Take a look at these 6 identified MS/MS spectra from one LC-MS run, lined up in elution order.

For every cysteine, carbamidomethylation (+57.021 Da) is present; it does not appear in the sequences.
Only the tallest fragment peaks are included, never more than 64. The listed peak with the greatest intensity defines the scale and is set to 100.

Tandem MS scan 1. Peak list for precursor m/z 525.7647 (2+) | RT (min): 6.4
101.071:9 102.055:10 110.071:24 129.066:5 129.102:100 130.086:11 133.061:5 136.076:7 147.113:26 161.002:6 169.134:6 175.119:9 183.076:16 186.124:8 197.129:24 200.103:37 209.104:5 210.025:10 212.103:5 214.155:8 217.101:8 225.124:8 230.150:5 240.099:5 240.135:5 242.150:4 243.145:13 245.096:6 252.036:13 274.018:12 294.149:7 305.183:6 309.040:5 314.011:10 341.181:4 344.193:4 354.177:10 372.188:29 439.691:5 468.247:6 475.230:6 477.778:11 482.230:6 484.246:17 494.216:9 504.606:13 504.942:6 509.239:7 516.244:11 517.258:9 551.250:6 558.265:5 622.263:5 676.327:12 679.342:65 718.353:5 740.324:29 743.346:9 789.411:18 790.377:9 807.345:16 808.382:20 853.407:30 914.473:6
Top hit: GGKEPNYSAK (confidence 0.99)
Backbone bonds with an ion: 5 of 9; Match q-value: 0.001; Precursor neutral mass: 1049.515 Da; Residues whose order the peaks leave open: G1-K3, P5-N6, S8-A9
What each peak is:
129.102 → y1-H2O
679.342 → y6
372.188 → b4
147.113 → y1
808.382 → y7
243.145 → b3
130.086 → y1-NH3
354.177 → b4-H2O
102.055 → E immonium
790.377 → y7-H2O
136.076 → Y immonium
305.183 → y3
468.247 → y4
344.193 → a4

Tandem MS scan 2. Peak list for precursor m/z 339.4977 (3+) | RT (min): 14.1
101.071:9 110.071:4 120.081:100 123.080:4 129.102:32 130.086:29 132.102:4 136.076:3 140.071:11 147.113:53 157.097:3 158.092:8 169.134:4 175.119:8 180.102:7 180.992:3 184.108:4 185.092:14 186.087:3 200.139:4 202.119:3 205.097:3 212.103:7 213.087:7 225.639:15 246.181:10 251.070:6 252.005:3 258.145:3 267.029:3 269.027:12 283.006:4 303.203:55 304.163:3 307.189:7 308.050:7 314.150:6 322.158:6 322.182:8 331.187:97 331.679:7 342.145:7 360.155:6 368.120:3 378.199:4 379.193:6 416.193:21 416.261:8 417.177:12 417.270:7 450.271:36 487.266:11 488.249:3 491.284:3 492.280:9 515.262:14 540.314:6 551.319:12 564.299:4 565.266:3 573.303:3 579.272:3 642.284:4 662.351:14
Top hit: FNIHDDQK (confidence 0.85)
Backbone bonds with an ion: 3 of 7; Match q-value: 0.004; Precursor neutral mass: 1015.471 Da; Residues whose order the peaks leave open: F1-I3, H4-D5, D6-Q7
What each peak is:
120.081 → F immonium
147.113 → y1
129.102 → y1-H2O
130.086 → y1-NH3
101.071 → Q immonium
314.150 → b5^2
110.071 → H immonium
642.284 → y5
258.145 → y2-NH3
368.120 → int(HDD)

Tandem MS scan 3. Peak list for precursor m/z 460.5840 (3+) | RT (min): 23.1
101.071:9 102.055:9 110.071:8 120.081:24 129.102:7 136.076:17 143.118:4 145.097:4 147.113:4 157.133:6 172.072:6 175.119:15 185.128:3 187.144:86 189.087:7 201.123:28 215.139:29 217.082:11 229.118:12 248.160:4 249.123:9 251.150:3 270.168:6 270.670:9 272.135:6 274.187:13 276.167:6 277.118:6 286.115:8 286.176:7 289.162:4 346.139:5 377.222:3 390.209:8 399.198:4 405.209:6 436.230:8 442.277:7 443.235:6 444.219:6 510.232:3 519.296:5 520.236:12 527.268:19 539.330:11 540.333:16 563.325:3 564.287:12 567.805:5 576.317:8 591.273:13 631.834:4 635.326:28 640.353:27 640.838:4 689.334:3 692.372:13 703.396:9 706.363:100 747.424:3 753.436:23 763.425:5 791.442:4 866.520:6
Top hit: VENGNIILHTNR (confidence 0.99)
Backbone bonds with an ion: 10 of 11; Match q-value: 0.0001; Precursor neutral mass: 1378.730 Da; Residues whose order the peaks leave open: G4-N5
What each peak is:
201.123 → a2
640.353 → y5
753.436 → y6
527.268 → y4
175.119 → y1
229.118 → b2
102.055 → E immonium
110.071 → H immonium
390.209 → y3
286.115 → int(NGN)
576.317 → y10^2
866.520 → y7
272.135 → y2-NH3
567.805 → y10-NH3^2
519.296 → y9^2
399.198 → int(NGNI)
289.162 → y2
631.834 → y11-H2O^2
640.838 → y11^2
377.222 → y6^2

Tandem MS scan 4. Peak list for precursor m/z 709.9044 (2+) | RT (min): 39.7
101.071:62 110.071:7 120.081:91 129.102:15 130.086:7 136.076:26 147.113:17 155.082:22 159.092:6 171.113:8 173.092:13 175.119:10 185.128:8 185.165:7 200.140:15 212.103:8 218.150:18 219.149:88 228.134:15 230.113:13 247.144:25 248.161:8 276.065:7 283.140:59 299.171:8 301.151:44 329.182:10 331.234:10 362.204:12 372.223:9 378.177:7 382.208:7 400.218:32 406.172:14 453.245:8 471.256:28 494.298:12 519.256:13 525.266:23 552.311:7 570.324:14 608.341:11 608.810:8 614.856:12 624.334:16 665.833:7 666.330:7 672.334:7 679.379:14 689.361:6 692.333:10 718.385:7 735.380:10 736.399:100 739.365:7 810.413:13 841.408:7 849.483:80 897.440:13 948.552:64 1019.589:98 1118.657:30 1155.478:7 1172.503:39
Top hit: ATQVAVLGANYIAK (confidence 0.99)
Backbone bonds with an ion: 12 of 13; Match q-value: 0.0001; Precursor neutral mass: 1417.794 Da; Residues whose order the peaks leave open: A1-T2
What each peak is:
736.399 → y7
1019.589 → y10
849.483 → y8
948.552 → y9
101.071 → Q immonium
283.140 → b3-H2O
301.151 → b3
400.218 → b4
1118.657 → y11
471.256 → b5
136.076 → Y immonium
155.082 → b2-H2O
218.150 → y2
147.113 → y1
129.102 → y1-H2O
228.134 → int(QV)
200.140 → y2-H2O
679.379 → y6
570.324 → b6
406.172 → int(GANY)
230.113 → int(TQ)
173.092 → b2
494.298 → y4
608.341 → y5
329.182 → int(TQV)
331.234 → y3
372.223 → a4
185.128 → int(IA)
453.245 → b5-H2O
299.171 → int(QVA)
171.113 → int(VA)
212.103 → int(TQ-H2O)
130.086 → y1-NH3
552.311 → b6-H2O
382.208 → b4-H2O

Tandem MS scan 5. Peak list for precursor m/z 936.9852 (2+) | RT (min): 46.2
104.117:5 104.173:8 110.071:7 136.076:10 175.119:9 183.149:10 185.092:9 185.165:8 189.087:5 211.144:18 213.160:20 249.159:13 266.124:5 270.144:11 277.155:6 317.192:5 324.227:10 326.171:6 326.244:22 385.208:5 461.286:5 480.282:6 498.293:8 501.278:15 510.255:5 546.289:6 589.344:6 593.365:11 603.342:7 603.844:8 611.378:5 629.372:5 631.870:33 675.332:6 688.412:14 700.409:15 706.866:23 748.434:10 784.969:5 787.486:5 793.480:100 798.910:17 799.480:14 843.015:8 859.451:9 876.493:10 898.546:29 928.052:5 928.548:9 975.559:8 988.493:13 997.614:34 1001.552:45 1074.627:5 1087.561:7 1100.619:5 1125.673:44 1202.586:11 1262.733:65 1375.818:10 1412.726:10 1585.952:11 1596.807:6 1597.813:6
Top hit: YLPSPLDVEAIEGQDVK (confidence 0.99)
Backbone bonds with an ion: 8 of 16; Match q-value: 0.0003; Precursor neutral mass: 1871.956 Da; Residues whose order the peaks leave open: Y1-L2, P3-S4, P5-L6, A10-I11, G13-K17
What each peak is:
706.866 → y13^2
798.910 → y15^2
249.159 → a2
988.493 → y9
1202.586 → y11
136.076 → Y immonium
1412.726 → y13
859.451 → y8
1087.561 → y10
277.155 → b2
546.289 → y5
1597.813 → y15 M+1
1596.807 → y15
675.332 → y6
Probably mixed in: TSVPLIHQVVVAQLAAAR, 2+, precursor 937.05. Ions: y1 175.119, b2 189.087, y3 317.192, b4 385.208, b5 498.293, b6 611.378, y6 629.372, y7 700.409, b7 748.434, y8 799.480, b8 876.493, y9 898.546, b9 975.559, y10 997.614, b10 1074.627, y11 1125.673, y12 1262.733, y13 1375.818, y15 1585.952

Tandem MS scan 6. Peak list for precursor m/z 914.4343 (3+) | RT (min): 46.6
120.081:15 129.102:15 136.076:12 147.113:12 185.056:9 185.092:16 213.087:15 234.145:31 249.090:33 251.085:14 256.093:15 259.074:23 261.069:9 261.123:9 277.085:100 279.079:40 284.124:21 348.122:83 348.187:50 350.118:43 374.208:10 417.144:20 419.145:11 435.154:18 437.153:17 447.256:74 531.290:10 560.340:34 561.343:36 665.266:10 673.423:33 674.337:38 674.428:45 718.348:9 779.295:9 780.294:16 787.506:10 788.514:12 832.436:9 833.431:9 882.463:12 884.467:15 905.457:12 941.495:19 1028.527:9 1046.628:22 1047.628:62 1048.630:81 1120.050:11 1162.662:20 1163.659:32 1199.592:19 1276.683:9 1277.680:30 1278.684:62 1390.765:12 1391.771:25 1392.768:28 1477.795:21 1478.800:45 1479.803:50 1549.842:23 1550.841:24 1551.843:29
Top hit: VGFNLVGYGCTTCIGNSGPLPDEVSK (confidence 0.90)
Backbone bonds with an ion: 8 of 25; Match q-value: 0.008; Precursor neutral mass: 2740.281 Da; Residues whose order the peaks leave open: V1-L5, V6-I14, G15-N16, P19-L20, P21-V24
What each peak is:
674.337 → y6
234.145 → y2
1199.592 → y12
941.495 → y9
129.102 → a2
120.081 → F immonium
884.467 → y8
147.113 → y1
136.076 → Y immonium
531.290 → b5
1028.527 → y10
832.436 → b8-H2O

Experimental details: Proteolytic enzyme: trypsin. How were the spectra acquired? On Orbitrap Exploris 480, using HCD.